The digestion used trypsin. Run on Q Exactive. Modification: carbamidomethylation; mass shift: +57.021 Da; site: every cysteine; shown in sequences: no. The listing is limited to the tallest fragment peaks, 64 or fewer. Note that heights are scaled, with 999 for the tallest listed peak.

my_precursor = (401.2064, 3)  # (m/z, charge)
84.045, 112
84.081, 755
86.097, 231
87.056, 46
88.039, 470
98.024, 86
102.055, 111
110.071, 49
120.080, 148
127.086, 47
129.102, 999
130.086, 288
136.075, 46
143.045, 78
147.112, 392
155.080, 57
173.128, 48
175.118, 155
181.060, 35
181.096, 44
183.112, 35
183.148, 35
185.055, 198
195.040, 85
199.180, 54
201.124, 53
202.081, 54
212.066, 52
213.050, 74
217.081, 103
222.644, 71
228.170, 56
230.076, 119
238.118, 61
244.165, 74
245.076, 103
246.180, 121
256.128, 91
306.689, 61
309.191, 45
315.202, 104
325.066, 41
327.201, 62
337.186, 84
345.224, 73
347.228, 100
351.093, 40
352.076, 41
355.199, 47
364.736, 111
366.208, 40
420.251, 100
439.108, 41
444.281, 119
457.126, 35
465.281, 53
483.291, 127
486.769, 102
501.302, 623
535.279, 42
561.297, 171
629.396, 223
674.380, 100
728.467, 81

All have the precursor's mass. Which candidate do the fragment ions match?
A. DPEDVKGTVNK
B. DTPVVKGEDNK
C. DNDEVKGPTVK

C, peptide DNDEVKGPTVK. Ion matches (b and y): 1 for A, 2 for B and 12 for C.

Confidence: near certain
Identified fragments: 129.102 y1-H2O; 84.081 imm K-NH3; 501.302 y5; 88.039 a1; 147.112 y1; 130.086 y1-NH3; 629.396 y6; 483.291 y5-H2O; 246.180 y2; 230.076 b2; 444.281 y4; 84.045 imm E-H2O; 102.055 imm E; 364.736 y7++; 315.202 y6++; 245.076 int DE; 217.081 int DE-CO; 486.769 y9++; 347.228 y3; 420.251 y8-H2O++; 256.128 int GPT; 728.467 y7; 213.050 b2-NH3; 222.644 y4++; 306.689 y6-NH3++; 238.118 int GPT-H2O; 155.080 int GP; 228.170 y2-H2O; 202.081 a2; 201.124 int TV; 212.066 b2-H2O; 173.128 int TV-CO; 355.199 int GPTV; 127.086 int GP-CO; 87.056 imm N; 535.279 y10-NH3++; 183.112 int TV-H2O